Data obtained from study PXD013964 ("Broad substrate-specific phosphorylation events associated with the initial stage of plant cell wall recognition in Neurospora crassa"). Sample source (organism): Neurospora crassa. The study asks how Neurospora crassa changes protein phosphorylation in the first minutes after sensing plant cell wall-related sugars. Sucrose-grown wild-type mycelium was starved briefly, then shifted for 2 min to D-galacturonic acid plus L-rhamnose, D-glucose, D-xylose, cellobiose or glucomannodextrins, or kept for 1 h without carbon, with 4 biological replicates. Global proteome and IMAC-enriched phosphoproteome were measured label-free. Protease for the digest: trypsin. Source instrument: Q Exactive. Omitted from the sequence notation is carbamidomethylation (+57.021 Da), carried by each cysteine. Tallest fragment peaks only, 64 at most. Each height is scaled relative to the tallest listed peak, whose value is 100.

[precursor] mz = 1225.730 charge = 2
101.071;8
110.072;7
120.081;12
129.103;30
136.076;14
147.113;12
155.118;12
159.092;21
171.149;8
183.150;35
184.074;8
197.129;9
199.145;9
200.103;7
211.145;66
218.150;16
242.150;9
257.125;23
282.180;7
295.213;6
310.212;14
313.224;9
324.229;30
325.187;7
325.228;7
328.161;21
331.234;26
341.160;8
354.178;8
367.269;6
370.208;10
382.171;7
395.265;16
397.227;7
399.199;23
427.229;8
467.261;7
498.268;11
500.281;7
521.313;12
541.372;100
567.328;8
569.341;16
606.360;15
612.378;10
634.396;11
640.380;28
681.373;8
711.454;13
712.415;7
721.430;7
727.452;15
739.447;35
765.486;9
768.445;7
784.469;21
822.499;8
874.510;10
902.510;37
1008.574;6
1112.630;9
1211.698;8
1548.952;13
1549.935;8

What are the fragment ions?
147.113 (y1); 218.150 (y2); 331.234 (y3); 541.372 (y5); 727.452 (y6); 784.469 (y7); 1548.952 (y15); 313.224 (b3); 569.341 (b6); 640.380 (b7); 739.447 (b8); 902.510 (b9); 606.360 (b12++); 129.103 (y1-H2O); 295.213 (b3-H2O); 721.430 (b8-H2O); 768.445 (b16-H2O++); 711.454 (a8); 874.510 (a9); 183.150 (int. PL-CO); 200.103 (int. QA); 211.145 (int. PL); 242.150 (int. LAG); 257.125 (int. AGQ); 310.212 (int. PLV); 324.229 (int. PLI); 328.161 (int. AGQA); 341.160 (int. GWP); 370.208 (int. LAGQ); 395.265 (int. PLIA); 397.227 (int. WPL); 101.071 (imm(Q)); 136.076 (imm(Y)); 159.092 (imm(W))

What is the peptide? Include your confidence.
KLAGQAAVYPLVAGTLLGWPLIAK (confidence 0.99)